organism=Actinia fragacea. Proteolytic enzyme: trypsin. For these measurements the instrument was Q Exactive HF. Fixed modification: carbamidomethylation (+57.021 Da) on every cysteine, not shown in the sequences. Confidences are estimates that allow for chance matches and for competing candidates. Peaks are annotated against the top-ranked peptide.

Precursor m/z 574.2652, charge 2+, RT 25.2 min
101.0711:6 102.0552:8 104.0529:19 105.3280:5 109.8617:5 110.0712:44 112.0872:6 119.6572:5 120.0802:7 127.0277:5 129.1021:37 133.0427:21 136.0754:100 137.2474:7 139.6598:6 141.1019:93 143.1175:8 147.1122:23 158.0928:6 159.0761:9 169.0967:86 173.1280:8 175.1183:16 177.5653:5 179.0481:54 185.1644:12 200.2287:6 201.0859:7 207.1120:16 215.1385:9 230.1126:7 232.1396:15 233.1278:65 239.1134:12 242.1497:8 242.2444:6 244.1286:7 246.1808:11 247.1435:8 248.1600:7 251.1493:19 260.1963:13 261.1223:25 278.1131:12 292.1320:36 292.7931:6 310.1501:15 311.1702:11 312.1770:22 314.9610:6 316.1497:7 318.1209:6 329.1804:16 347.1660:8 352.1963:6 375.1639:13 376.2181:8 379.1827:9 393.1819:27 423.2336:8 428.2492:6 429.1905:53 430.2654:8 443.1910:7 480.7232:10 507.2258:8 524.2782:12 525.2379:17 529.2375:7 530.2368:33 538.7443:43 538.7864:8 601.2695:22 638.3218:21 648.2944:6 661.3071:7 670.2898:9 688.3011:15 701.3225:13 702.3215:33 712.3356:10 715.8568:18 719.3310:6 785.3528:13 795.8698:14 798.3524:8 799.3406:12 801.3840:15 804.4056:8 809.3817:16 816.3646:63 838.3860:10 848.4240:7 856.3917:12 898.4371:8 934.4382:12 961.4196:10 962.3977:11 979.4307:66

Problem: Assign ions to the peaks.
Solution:
- y1 +C, 179.05
- y2 +I, 292.13
- y3 +H, 429.19
- y4 +T, 530.24
- y5 +A, 601.27
- y6 +T, 702.32
- y7 +N, 816.36
- y8 +Y, 979.43
- y9²⁺ +P, 538.74
- b2 +AP, 169.10
- b7, 719.33
- b8 +H, 856.39
- y7-H2O, 798.35
- y7-NH3, 799.34
- y8-H2O, 961.42
- y8-NH3, 962.40
- b5-H2O, 529.24
- b7-H2O, 701.32
- b8-H2O, 838.39
- a2, 141.10
- PY-CO internal, 233.13
- TH internal, 239.11
- HI internal, 251.15
- PY internal, 261.12
- YN internal, 278.11
- ATH internal, 310.15
- THI internal, 352.20
- PYN internal, 375.16
- ATHI internal, 423.23
- PYNTAT internal, 648.29
- imm H, 110.07
- imm C(cam), 133.04
- imm Y, 136.08

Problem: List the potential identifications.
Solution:
1. APYNTATHIC (near certain)

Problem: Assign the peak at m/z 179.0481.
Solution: The ion observed at m/z 179.0481 is y1. It represents the last residue (C), charge 1+.

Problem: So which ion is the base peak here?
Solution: The signal at m/z 136.0754 is annotated imm Y: the immonium ion of tyrosine.

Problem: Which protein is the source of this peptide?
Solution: Galaxin-like (LOC116287633, A0A6P8H3Z4, Actinia tenebrosa), residues 190 to 199.

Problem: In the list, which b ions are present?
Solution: b2, b7 and b8.